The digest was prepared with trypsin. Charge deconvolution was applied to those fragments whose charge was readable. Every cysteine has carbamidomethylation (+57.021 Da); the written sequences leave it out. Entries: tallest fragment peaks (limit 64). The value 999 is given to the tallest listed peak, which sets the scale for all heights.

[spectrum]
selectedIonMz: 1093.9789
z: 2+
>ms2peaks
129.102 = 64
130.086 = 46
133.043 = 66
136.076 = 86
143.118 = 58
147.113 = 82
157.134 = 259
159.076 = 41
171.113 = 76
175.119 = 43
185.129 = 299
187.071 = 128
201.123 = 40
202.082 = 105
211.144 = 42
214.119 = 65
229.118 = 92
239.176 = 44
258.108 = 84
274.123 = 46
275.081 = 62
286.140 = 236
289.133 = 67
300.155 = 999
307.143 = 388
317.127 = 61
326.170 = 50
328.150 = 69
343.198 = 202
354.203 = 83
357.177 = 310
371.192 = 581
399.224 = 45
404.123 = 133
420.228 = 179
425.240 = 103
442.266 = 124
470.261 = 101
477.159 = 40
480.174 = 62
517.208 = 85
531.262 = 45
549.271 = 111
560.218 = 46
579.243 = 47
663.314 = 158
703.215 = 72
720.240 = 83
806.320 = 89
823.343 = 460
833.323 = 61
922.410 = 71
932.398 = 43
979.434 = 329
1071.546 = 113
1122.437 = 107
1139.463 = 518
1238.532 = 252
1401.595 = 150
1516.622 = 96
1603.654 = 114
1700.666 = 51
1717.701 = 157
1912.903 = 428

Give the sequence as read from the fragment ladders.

Since the precursor at m/z 1093.9789 has charge 2+, its neutral mass is 2185.943 Da.

y series (read from the C-terminus; start 19.018, water plus a proton):
y1 147.113: +128.095 = K
y2 307.143: +160.030 = C(+57.02)
y3 420.228: +113.085 = L/I
y4 549.271: +129.043 = E
y5 663.314: +114.043 = N
y6 823.343: +160.029 = C(+57.02)
y7 922.410: +99.067 = V
y8 979.434: +57.024 = G
y9 1139.463: +160.029 = C(+57.02)
y10 1238.532: +99.069 = V
y11 1401.595: +163.063 = Y
y12 1516.622: +115.027 = D
y13 1603.654: +87.032 = S
y14 1717.701: +114.047 = N
Subtracting the last y ion from MH+: 469.25 = an open gap

The b ions, taken from the N-terminus, build up from a proton (1.007):
b2 185.129: +184.122 = perhaps A + L/I (order unknown)
b3 300.155: +115.026 = D
b4 371.192: +71.037 = A
b5 470.261: +99.069 = V

What the steps support is {184.122}DAVNSDYVCGVCNELCK; they leave the rest open. Read L as L or I.

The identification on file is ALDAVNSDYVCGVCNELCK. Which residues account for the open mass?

184.122: AL, 184.121 by calculation
Its calculated mass is 2185.944 Da, and the precursor gives 2185.943.

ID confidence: 99%
Peak labels: 300.155 = b_3, 371.192 = b_4, 1139.463 = y_9, 823.343 = y_6, 307.143 = y_2, 979.434 = y_8, 357.177 = int(NEL), 185.129 = b_2, 157.134 = a_2, 1238.532 = y_10, 286.140 = int(DAV), 343.198 = a_4, 420.228 = y_3, 663.314 = y_5, 1717.701 = y_14, 1401.595 = y_11, 404.123 = int(CNE), 187.071 = int(DA), 442.266 = a_5, 1603.654 = y_13, 549.271 = y_4, 1122.437 = y_9-NH3, 202.082 = int(NS), 470.261 = b_5, 1516.622 = y_12, 229.118 = int(LD), 806.320 = y_6-NH3, 136.076 = immonium Y, 517.208 = int(CNEL), 147.113 = y_1, 171.113 = int(AV), 922.410 = y_7, 289.133 = y_2-H2O, 133.043 = immonium C(cam), 214.119 = int(VN), 129.102 = y_1-H2O, 275.081 = int(CN), 480.174 = int(NSDY), 317.127 = int(VCG), 143.118 = int(AV-CO), 1700.666 = y_14-NH3, 274.123 = int(LC), 130.086 = y_1-NH3, 399.224 = int(LDAV), 531.262 = y_4-H2O, 932.398 = b_9-NH3, 159.076 = int(DA-CO), 477.159 = int(CGVC), 201.123 = int(LD-CO)